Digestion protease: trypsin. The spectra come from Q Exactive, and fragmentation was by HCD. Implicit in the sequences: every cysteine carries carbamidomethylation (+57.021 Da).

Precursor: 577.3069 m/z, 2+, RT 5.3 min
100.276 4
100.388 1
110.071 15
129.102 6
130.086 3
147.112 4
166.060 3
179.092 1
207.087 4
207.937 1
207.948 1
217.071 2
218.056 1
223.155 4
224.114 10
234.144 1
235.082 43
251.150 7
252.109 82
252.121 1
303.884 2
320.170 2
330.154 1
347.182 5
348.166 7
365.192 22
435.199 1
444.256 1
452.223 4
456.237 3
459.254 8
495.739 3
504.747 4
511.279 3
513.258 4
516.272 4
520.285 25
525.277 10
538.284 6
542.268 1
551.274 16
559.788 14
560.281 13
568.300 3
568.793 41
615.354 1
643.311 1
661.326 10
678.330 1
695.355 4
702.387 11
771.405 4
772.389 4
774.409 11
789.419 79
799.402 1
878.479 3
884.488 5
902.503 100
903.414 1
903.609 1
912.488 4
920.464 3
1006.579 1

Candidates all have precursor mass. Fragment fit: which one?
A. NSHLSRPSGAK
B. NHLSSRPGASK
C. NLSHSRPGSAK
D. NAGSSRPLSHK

B. For the b and y ions, the match counts are 7 for A, 13 for B, 7 for C and 2 for D.

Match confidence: very strong
Labelled peaks: 147.112 = y1; 234.144 = y2; 459.254 = y5; 615.354 = y6; 702.387 = y7; 789.419 = y8; 902.503 = y9; 520.285 = y10++; 252.109 = b2; 365.192 = b3; 452.223 = b4; 695.355 = b6; 920.464 = b9; 129.102 = y1-H2O; 130.086 = y1-NH3; 771.405 = y8-H2O; 772.389 = y8-NH3; 884.488 = y9-H2O; 511.279 = y10-H2O++; 235.082 = b2-NH3; 347.182 = b3-H2O; 348.166 = b3-NH3; 435.199 = b4-NH3; 678.330 = b6-NH3; 495.739 = b10-NH3++; 224.114 = a2; 568.300 = prec-H2O++; 568.793 = prec-NH3++; 223.155 = int HL-CO; 251.150 = int HL; 444.256 = int LSSR; 110.071 = immonium H